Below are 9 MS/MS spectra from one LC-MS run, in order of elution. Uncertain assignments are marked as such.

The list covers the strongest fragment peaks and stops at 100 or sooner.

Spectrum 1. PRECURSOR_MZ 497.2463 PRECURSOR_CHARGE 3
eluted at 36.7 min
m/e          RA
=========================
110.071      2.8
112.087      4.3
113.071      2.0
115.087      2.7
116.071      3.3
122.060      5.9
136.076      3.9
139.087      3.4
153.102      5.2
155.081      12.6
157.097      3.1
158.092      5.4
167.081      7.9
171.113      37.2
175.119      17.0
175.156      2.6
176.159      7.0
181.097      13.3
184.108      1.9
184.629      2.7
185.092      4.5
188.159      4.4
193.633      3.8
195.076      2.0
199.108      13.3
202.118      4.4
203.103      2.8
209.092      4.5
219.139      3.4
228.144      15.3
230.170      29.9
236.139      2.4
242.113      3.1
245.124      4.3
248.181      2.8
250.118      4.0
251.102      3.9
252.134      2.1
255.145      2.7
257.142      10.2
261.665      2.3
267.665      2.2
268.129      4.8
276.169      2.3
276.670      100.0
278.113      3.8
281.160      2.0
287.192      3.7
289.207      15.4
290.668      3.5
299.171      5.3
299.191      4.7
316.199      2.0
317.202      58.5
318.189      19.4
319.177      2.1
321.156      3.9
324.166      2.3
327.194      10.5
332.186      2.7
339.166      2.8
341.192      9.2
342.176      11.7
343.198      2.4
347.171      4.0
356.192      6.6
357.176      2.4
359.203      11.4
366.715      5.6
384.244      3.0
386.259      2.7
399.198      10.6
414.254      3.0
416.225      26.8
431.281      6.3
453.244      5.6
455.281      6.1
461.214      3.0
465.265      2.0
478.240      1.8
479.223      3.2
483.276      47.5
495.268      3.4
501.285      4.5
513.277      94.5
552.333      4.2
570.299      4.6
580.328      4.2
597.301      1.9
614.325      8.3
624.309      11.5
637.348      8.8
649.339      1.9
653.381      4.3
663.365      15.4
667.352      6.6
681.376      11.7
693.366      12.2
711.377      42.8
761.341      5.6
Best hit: (tmt)-SPS(ph)PTPTPGPSR
How sure: moderate
Not ruled out: (tmt)-SPSPT(ph)PTPGPSR, very weak
The fragments leave the site open.
Labelled peaks, taking the likeliest candidate:
| m/z | ion |
|---|---|
| 112.087 | imm(R-NH3) |
| 155.081 | PG internal |
| 157.097 | PS-CO internal |
| 158.092 | y1-NH3 |
| 167.081 | PS-H2O internal |
| 171.113 | PT-CO internal |
| 175.119 | y1 |
| 181.097 | PT-H2O internal |
| 185.092 | PS internal |
| 199.108 | PT internal |
| 230.170 | whole tag |
| 242.113 | GPS internal |
| 245.124 | y2-NH3 |
| 252.134 | PGP internal |
| 257.142 | y5 2+ |
| 289.207 | a1 |
| 317.202 | b1 |
| 339.166 | PGPS internal |
| 341.192 | y3-H2O |
| 342.176 | y3-NH3 |
| 356.192 | y7 2+ |
| 359.203 | y3 |
| 386.259 | a2 |
| 399.198 | y4-NH3 |
| 414.254 | b2 |
| 416.225 | y4 |
| 483.276 | b3-H3PO4 |
| 495.268 | y5-H2O |
| 513.277 | y5 |
| 580.328 | b4-H3PO4 |
| 597.301 | y6-NH3 |
| 614.325 | y6 |
| 681.376 | b5-H3PO4 |
| 693.366 | y7-H2O |
| 711.377 | y7 |
| 761.341 | b5-H2O |

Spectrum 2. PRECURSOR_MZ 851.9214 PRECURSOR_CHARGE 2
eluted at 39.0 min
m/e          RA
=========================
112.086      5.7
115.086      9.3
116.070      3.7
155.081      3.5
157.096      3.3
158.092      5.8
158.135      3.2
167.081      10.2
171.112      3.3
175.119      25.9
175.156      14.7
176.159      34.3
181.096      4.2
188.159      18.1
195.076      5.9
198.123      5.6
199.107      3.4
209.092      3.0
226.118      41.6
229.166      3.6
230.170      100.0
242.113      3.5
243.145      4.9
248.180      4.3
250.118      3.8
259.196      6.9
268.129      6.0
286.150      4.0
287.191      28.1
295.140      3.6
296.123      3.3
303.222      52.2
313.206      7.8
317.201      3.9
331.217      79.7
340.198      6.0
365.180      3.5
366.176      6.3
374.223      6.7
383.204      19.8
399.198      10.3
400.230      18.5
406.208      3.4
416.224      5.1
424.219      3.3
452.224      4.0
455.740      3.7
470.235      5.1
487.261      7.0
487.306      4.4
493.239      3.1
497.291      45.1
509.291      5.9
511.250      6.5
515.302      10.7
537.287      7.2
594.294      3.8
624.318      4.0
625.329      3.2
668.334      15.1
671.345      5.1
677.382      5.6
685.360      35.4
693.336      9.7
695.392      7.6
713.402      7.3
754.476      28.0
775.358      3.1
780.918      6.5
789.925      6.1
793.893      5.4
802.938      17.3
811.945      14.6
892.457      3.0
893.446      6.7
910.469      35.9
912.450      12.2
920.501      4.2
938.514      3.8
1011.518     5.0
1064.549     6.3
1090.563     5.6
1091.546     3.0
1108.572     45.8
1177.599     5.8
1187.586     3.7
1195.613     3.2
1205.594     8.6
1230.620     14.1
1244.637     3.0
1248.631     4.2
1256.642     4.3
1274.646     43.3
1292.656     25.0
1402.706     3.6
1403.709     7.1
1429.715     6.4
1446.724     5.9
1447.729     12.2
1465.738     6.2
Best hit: (tmt)-TPS(ph)PTPQPTSPQR
How sure: strong
Not ruled out: none found
Labelled peaks:
| m/z | ion |
|---|---|
| 112.086 | imm(R-NH3) |
| 158.092 | y1-NH3 |
| 171.112 | PT-CO internal |
| 175.119 | y1 |
| 181.096 | PT-H2O internal |
| 198.123 | PQ-CO internal |
| 199.107 | PT internal |
| 226.118 | PQ internal |
| 230.170 | whole tag |
| 286.150 | y2-NH3 |
| 303.222 | a1 |
| 331.217 | b1 |
| 383.204 | y3-NH3 |
| 400.230 | y3 |
| 424.219 | PTPQ internal |
| 455.740 | y8 2+ |
| 470.235 | y4-NH3 |
| 487.261 | y4 |
| 497.291 | b3-H3PO4 |
| 511.250 | PQPTS internal |
| 668.334 | y6-NH3 |
| 685.360 | y6 |
| 695.392 | b5-H3PO4 |
| 775.358 | b5-H2O |
| 802.938 | parent-H3PO4 2+ |
| 892.457 | y8-H2O |
| 893.446 | y8-NH3 |
| 910.469 | y8 |
| 920.501 | b7-H3PO4 |
| 1011.518 | y9 |
| 1090.563 | y10-H2O |
| 1091.546 | y10-NH3 |
| 1108.572 | y10 |
| 1177.599 | y11-H3PO4 |
| 1274.646 | y12-H3PO4 |

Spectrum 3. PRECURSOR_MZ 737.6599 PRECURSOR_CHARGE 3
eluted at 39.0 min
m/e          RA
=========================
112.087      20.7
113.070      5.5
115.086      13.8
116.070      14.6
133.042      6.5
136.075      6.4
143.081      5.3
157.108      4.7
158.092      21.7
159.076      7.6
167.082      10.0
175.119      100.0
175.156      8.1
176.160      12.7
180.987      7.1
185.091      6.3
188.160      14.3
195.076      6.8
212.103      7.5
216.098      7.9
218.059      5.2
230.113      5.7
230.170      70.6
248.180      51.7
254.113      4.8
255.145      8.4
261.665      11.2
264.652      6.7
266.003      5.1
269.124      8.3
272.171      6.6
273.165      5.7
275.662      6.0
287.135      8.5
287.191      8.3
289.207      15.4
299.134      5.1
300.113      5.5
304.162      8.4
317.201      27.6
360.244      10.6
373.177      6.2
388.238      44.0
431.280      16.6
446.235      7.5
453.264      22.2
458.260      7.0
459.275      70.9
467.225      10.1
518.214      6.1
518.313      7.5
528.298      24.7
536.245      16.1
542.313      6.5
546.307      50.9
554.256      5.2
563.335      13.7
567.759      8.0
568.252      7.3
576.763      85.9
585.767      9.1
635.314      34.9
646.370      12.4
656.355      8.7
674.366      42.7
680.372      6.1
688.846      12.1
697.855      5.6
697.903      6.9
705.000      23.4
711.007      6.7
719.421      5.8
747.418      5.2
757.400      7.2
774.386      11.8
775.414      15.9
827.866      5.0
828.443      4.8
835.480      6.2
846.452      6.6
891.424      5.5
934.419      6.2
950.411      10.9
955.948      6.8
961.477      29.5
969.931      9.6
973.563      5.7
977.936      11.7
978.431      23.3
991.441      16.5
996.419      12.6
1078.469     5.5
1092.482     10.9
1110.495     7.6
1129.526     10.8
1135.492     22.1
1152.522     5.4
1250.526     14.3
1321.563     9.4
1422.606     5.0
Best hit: (tmt)-SAASQTADGSGC(cam)RVS(ph)YER
How sure: strong
Not ruled out: (tmt)-SAASQTADGS(ph)GC(cam)RVSYER, very weak
The fragments leave the site open.
Labelled peaks, taking the likeliest candidate:
| m/z | ion |
|---|---|
| 112.087 | imm(R-NH3) |
| 115.086 | AA-CO internal |
| 133.042 | imm(C(cam)) |
| 136.075 | imm(Y) |
| 143.081 | AA internal |
| 157.108 | y1-H2O |
| 158.092 | y1-NH3 |
| 159.076 | AS internal |
| 175.119 | y1 |
| 212.103 | QT-H2O internal |
| 216.098 | SQ internal |
| 218.059 | GC(cam) internal |
| 230.113 | QT internal |
| 230.170 | whole tag |
| 287.135 | y2-NH3 |
| 289.207 | a1 |
| 304.162 | y2 |
| 317.201 | b1 |
| 360.244 | a2 |
| 388.238 | b2 |
| 431.280 | a3 |
| 459.275 | b3 |
| 467.225 | y3 |
| 518.313 | a4 |
| 528.298 | b4-H2O |
| 536.245 | y4-H3PO4 |
| 546.307 | b4 |
| 576.763 | y10-H3PO4 2+ |
| 635.314 | y5-H3PO4 |
| 646.370 | a5 |
| 656.355 | b5-H2O |
| 674.366 | b5 |
| 705.000 | parent-H3PO4 3+ |
| 747.418 | a6 |
| 757.400 | b6-H2O |
| 775.414 | b6 |
| 827.866 | y15-H3PO4 2+ |
| 828.443 | b7-H2O |
| 846.452 | b7 |
| 961.477 | b8 |
| 1152.522 | y10-H3PO4 |

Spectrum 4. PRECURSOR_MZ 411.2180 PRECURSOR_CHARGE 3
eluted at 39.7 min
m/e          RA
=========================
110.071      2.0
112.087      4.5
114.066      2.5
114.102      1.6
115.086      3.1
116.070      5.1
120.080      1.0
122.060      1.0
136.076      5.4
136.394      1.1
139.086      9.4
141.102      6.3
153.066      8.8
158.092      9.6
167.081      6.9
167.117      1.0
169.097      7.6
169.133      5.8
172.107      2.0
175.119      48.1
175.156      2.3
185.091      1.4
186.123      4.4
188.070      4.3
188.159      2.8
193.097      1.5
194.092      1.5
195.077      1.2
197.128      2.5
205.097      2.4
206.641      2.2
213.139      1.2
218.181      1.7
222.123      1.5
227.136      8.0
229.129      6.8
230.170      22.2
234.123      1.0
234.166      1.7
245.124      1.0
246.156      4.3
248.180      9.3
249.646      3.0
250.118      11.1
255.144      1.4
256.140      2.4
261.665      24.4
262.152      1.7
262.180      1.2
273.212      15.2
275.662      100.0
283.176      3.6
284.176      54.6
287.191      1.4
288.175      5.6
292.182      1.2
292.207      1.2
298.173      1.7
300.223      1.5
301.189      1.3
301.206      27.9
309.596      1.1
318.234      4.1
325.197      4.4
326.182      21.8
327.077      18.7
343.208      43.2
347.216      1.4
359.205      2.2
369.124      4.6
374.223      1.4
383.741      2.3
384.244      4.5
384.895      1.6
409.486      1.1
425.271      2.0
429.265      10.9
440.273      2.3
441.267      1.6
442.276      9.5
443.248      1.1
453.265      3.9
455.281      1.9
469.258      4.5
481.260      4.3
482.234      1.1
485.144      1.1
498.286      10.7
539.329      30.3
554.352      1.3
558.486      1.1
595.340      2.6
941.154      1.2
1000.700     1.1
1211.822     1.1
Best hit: (tmt)-AQS(ph)PPVPAR
How sure: very strong
Not ruled out: none found
Labelled peaks:
| m/z | ion |
|---|---|
| 112.087 | imm(R-NH3) |
| 158.092 | y1-NH3 |
| 172.107 | y3 2+ |
| 175.119 | y1 |
| 229.129 | y2-NH3 |
| 230.170 | whole tag |
| 246.156 | y2 |
| 273.212 | a1 |
| 301.206 | b1 |
| 325.197 | y3-H2O |
| 326.182 | y3-NH3 |
| 343.208 | y3 |
| 429.265 | b2 |
| 442.276 | y4 |
| 498.286 | b3-H3PO4 |
| 539.329 | y5 |
| 595.340 | b4-H3PO4 |

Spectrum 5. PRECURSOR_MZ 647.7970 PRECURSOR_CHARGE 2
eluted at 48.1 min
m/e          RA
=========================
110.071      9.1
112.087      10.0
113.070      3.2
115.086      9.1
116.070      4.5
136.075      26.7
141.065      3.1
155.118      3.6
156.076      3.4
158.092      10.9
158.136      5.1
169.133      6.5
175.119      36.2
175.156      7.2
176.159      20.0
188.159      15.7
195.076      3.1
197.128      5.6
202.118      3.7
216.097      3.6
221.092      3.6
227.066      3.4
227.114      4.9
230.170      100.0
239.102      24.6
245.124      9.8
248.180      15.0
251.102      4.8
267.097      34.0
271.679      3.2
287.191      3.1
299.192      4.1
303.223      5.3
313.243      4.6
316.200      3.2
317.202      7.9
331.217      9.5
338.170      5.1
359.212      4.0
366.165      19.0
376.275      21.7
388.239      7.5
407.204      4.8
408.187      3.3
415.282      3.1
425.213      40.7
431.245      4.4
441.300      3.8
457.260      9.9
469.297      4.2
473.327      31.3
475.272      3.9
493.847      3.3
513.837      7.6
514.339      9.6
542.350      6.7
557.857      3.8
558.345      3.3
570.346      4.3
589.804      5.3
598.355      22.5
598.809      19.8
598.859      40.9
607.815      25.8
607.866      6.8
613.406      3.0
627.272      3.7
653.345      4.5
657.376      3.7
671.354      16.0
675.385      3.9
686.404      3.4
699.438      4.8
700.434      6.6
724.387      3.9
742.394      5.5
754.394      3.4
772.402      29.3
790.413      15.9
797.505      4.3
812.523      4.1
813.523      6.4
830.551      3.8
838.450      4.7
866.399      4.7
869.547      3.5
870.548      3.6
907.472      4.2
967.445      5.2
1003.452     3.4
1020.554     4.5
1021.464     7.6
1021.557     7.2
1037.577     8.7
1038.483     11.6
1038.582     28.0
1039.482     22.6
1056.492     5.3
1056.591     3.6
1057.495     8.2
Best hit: (tmt)-TGS(ph)LSDYSR
How sure: strong
Not ruled out: (tmt)-TGSLS(ph)DYSR, very weak
The fragments leave the site open.
Labelled peaks, taking the likeliest candidate:
| m/z | ion |
|---|---|
| 112.087 | imm(R-NH3) |
| 136.075 | imm(Y) |
| 158.092 | y1-NH3 |
| 175.119 | y1 |
| 230.170 | whole tag |
| 245.124 | y2-NH3 |
| 303.223 | a1 |
| 331.217 | b1 |
| 388.239 | b2 |
| 407.204 | y3-H2O |
| 408.187 | y3-NH3 |
| 425.213 | y3 |
| 457.260 | b3-H3PO4 |
| 570.346 | b4-H3PO4 |
| 598.809 | parent-H3PO4 2+ |
| 627.272 | y5 |
| 657.376 | b5-H3PO4 |
| 772.402 | b6-H3PO4 |
| 866.399 | y8-H3PO4 |

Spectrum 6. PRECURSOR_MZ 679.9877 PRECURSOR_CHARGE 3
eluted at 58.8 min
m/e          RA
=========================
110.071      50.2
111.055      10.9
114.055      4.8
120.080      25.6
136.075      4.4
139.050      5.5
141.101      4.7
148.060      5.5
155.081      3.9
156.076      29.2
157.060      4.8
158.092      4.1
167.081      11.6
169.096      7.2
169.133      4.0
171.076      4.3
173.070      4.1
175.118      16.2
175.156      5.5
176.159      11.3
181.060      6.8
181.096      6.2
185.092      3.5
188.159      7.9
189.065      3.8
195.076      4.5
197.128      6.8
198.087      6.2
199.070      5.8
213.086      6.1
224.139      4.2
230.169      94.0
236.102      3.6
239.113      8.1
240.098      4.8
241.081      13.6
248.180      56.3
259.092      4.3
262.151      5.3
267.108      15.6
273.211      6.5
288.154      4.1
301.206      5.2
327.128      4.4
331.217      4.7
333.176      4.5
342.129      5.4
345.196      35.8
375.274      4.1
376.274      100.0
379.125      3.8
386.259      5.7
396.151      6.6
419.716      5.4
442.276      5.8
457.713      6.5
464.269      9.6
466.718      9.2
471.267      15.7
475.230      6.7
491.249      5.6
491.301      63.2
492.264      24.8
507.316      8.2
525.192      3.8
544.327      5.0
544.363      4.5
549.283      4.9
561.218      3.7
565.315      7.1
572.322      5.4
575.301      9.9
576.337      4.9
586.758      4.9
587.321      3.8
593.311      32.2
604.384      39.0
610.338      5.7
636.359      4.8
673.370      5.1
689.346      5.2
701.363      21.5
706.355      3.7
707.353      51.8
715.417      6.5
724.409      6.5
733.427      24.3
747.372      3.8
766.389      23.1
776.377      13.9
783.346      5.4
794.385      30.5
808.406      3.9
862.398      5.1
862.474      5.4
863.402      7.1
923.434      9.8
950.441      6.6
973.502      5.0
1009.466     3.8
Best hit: (tmt)-DFTNSS(ph)SQEEIDK(tmt)
How sure: weak
Not ruled out: (tmt)-DFTNSSS(ph)QEEIDK(tmt), weak
The fragments leave the site open.
Labelled peaks, taking the likeliest candidate:
| m/z | ion |
|---|---|
| 120.080 | imm(F) |
| 230.169 | whole tag |
| 241.081 | EE-H2O internal |
| 259.092 | EE internal |
| 345.196 | b1 |
| 376.274 | y1 |
| 464.269 | a2 |
| 491.301 | y2 |
| 492.264 | b2 |
| 565.315 | a3 |
| 575.301 | b3-H2O |
| 593.311 | b3 |
| 604.384 | y3 |
| 689.346 | b4-H2O |
| 707.353 | b4 |
| 715.417 | y4-H2O |
| 733.427 | y4 |
| 766.389 | a5 |
| 776.377 | b5-H2O |
| 794.385 | b5 |
| 862.474 | y5 |
| 863.402 | b6-H3PO4 |
| 950.441 | b7-H3PO4 |
| 973.502 | y6-NH3 |

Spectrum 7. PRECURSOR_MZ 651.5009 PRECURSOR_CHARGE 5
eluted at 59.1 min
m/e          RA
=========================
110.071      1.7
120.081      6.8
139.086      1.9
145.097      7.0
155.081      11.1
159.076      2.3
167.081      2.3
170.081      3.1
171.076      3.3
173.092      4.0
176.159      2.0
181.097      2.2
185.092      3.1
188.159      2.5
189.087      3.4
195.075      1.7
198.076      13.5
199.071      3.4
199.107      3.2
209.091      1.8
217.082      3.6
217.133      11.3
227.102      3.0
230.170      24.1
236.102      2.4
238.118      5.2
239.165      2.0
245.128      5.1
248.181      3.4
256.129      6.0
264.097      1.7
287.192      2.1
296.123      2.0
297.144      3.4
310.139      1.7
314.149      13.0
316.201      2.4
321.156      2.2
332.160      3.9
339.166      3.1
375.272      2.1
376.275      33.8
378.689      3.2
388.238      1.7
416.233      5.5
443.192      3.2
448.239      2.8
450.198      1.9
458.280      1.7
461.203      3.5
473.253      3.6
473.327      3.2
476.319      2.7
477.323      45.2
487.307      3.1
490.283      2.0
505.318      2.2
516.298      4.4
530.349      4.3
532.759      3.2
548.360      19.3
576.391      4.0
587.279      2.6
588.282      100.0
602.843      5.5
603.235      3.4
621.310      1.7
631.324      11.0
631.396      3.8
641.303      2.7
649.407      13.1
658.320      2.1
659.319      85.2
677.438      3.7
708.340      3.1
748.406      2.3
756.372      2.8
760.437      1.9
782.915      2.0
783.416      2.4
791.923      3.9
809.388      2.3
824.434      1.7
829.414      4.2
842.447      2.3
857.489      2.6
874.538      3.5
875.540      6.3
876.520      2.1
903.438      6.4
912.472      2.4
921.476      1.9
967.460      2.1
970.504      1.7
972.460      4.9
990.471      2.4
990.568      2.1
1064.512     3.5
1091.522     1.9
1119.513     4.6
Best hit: (tmt)-GEGDAPFSEPGTTSTQRPS(ph)S(ph)PETATK(tmt)
How sure: very weak
Not ruled out: (tmt)-GEGDAPFSEPGTTS(ph)TQRPSS(ph)PETATK(tmt), very weak; (tmt)-GEGDAPFSEPGTT(ph)STQRPSS(ph)PETATK(tmt), very weak; (tmt)-GEGDAPFSEPGTTST(ph)QRPSS(ph)PETATK(tmt), very weak
The fragments leave the site open.
Labelled peaks, taking the likeliest candidate:
| m/z | ion |
|---|---|
| 120.081 | imm(F) |
| 145.097 | TA-CO internal |
| 155.081 | PG internal |
| 159.076 | GT internal |
| 171.076 | TS-H2O internal |
| 173.092 | TA internal |
| 189.087 | TS internal |
| 199.071 | SE-H2O internal |
| 199.107 | EP-CO internal |
| 209.091 | EP-H2O internal |
| 217.082 | SE internal |
| 217.133 | PF-CO internal |
| 227.102 | EP internal |
| 230.170 | whole tag |
| 238.118 | PGT-H2O internal |
| 239.165 | y2 2+ |
| 245.128 | PF internal |
| 256.129 | PGT internal |
| 287.192 | b1 |
| 314.149 | PFS-H2O internal |
| 316.201 | y4-H2O 2+ |
| 332.160 | PFS internal |
| 376.275 | y1 |
| 388.238 | a2 |
| 416.233 | b2 |
| 461.203 | PFSE internal |
| 473.253 | b3 |
| 477.323 | y2 |
| 530.349 | y3-H2O |
| 548.360 | y3 |
| 588.282 | b4 |
| 631.324 | a5 |
| 631.396 | y4-H2O |
| 641.303 | b5-H2O |
| 649.407 | y4 |
| 659.319 | b5 |
| 756.372 | b6 |
| 760.437 | y5-H2O |
| 857.489 | y6-H2O |
| 903.438 | b7 |
| 972.460 | b8-H2O |
| 990.471 | b8 |
| 1091.522 | a9 |
| 1119.513 | b9 |

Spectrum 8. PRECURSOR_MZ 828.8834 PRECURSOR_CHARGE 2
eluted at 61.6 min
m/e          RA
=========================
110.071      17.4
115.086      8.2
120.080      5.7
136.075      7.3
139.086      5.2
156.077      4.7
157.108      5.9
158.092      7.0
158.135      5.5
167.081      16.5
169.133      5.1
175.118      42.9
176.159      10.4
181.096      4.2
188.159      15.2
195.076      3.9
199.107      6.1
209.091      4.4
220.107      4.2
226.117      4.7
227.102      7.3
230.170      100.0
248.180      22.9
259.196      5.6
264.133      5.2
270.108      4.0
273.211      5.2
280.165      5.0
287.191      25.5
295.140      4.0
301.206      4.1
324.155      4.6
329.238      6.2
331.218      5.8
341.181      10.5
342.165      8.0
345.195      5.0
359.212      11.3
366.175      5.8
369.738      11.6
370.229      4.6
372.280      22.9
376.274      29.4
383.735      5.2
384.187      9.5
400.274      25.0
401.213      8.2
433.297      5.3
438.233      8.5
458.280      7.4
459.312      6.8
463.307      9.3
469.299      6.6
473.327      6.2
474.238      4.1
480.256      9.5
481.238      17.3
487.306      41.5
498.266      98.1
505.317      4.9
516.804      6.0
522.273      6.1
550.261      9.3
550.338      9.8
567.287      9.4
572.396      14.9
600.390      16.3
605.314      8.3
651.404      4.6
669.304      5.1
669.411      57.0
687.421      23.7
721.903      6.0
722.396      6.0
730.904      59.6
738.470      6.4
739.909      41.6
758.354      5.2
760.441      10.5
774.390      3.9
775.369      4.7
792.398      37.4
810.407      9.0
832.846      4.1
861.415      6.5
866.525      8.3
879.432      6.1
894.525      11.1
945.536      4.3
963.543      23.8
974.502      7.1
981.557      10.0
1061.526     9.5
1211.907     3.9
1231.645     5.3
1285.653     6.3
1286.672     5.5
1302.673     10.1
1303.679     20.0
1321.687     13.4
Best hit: (tmt)-GLSLS(ph)PQS(ph)PPER
How sure: very strong
Not ruled out: none found
Labelled peaks:
| m/z | ion |
|---|---|
| 157.108 | y1-H2O |
| 158.092 | y1-NH3 |
| 175.118 | y1 |
| 230.170 | whole tag |
| 259.196 | a1 |
| 287.191 | b1 |
| 324.155 | PPE internal |
| 372.280 | a2 |
| 384.187 | y3-NH3 |
| 400.274 | b2 |
| 401.213 | y3 |
| 459.312 | a3 |
| 469.299 | b3-H2O |
| 480.256 | y4-H2O |
| 481.238 | y4-NH3 |
| 487.306 | b3 |
| 498.266 | y4 |
| 567.287 | y5-H3PO4 |
| 572.396 | a4 |
| 600.390 | b4 |
| 669.411 | b5-H3PO4 |
| 792.398 | y7-H3PO4 |
| 894.525 | b7-H3PO4 |
| 1061.526 | b8-H3PO4 |

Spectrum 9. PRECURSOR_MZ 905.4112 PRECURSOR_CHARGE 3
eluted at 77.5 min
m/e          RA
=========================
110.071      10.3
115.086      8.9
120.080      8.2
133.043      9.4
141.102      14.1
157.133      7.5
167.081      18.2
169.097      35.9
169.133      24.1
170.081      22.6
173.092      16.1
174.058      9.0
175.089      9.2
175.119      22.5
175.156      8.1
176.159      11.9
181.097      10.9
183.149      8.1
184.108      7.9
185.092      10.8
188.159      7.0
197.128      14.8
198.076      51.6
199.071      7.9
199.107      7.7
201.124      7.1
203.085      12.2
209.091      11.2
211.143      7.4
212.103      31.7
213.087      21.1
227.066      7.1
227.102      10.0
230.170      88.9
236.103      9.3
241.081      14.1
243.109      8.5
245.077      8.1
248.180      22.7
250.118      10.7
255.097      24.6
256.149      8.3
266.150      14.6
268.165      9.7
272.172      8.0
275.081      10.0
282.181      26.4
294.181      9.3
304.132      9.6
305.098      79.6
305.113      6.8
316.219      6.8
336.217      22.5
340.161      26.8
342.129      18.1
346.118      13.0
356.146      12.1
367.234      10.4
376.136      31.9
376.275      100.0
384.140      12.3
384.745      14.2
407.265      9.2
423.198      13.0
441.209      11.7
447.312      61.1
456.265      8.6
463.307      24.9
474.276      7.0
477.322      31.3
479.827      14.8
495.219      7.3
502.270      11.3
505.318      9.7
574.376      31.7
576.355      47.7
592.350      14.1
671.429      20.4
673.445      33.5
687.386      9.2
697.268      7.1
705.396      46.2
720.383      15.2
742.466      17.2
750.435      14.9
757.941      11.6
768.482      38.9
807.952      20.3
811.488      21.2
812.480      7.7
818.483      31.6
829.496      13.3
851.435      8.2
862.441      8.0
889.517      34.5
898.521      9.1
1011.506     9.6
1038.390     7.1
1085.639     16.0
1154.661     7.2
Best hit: (ac)-MMATPNQTAC(cam)NAES(ph)PVALEEAK(tmt)
How sure: moderate
Not ruled out: (ac)-MMAT(ph)PNQTAC(cam)NAESPVALEEAK(tmt), very weak; (ac)-MMATPNQT(ph)AC(cam)NAESPVALEEAK(tmt), very weak
The fragments leave the site open.
Labelled peaks, taking the likeliest candidate:
| m/z | ion |
|---|---|
| 133.043 | imm(C(cam)) |
| 174.058 | b1 |
| 230.170 | whole tag |
| 268.165 | PVA internal |
| 304.132 | MAT internal |
| 305.098 | b2 |
| 340.161 | PNQ internal |
| 346.118 | AC(cam)N internal |
| 376.136 | b3 |
| 376.275 | y1 |
| 441.209 | TPNQ internal |
| 447.312 | y2 |
| 576.355 | y3 |
| 687.386 | y4-H2O |
| 705.396 | y4 |
| 818.483 | y5 |
| 889.517 | y6 |
| 1085.639 | y8 |
| 1154.661 | y9-H3PO4 |

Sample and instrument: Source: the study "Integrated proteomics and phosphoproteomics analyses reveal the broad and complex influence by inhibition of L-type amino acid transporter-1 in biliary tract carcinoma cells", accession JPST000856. Taxonomy: Homo sapiens. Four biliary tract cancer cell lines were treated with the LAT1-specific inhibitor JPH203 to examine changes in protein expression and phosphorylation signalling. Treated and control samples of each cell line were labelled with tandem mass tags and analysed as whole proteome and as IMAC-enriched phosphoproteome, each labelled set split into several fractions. Experimental condition: strain: KKU-213; material: biliary tract cancer cells; extract: IMAC phosphopeptide enrichment. Enzyme used for proteolysis: trypsin. Source instrument: Q Exactive.